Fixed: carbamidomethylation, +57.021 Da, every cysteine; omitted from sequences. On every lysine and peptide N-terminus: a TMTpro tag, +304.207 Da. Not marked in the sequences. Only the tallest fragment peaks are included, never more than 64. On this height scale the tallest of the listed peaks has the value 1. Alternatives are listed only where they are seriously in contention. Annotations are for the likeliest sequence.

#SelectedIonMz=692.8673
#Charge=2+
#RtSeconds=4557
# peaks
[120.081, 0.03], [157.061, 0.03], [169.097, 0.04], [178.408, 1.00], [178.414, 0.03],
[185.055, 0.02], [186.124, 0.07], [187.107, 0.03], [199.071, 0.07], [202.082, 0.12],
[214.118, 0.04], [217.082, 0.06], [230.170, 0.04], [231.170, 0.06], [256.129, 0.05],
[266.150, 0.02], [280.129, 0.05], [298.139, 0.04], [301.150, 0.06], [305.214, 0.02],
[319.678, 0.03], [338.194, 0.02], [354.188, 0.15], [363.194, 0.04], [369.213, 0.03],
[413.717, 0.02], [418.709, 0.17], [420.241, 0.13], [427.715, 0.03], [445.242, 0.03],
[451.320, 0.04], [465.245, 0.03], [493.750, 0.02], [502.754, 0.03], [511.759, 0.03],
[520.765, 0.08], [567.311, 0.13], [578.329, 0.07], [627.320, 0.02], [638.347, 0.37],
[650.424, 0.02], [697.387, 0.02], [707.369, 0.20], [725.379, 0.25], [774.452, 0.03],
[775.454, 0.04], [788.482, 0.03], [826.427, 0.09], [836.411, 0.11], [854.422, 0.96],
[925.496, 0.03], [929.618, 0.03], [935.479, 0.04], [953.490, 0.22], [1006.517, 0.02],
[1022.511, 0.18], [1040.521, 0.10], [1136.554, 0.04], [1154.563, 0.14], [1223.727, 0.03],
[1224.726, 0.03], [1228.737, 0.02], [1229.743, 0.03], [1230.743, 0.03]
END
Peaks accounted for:
| m/z | ion |
|---|---|
| 231.170 | y2 +VL |
| 420.241 | b1 +D |
| 567.311 | b2 +F |
| 638.347 | b3 +A |
| 725.379 | b4 +S |
| 854.422 | b5 +E |
| 953.490 | b6 +V |
| 1040.521 | b7 +S |
| 1154.563 | b8 +N |
| 707.369 | b4-H2O |
| 836.411 | b5-H2O |
| 935.479 | b6-H2O |
| 1022.511 | b7-H2O |
| 1136.554 | b8-H2O |
| 697.387 | a4 |
| 826.427 | a5 |
| 925.496 | a6 |
| 169.097 | VS-H2O internal |
| 186.124 | NV-CO internal |
| 187.107 | VS internal |
| 199.071 | SE-H2O internal |
| 202.082 | SN internal |
| 214.118 | NV internal |
| 217.082 | SE internal |
| 301.150 | VSN internal |
| 120.081 | imm. F |
| 305.214 | cleaved tag |
What it could be: {"DFASEVSNVL": 0.99}
Modified residues: only the fixed ones
Molecular formula: C55[13C]7H98N12[15N]2O21
Calculated mass: 1383.7207 Da
Explained intensity: 59%
Bonds covered: 8 of 9
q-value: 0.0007
Organism: Homo sapiens
Precursor neutral mass: 1383.720 Da
Cleavage: one end was not made by the enzyme

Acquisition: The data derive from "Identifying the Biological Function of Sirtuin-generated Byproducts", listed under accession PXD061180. Species of origin: Homo sapiens. Sample conditions: strain: HCT116; material: cell lysate; extract: soluble fraction after 48-58 °C heat gradient; multiplexed treatments: water control, O-acetyl-ADP-ribose, ADP-ribose, nicotinamide, NAD, AMP (1 mM each). Cleavage enzyme: trypsin. Spectra were acquired by HCD fragmentation; the instrument was Orbitrap Fusion Lumos.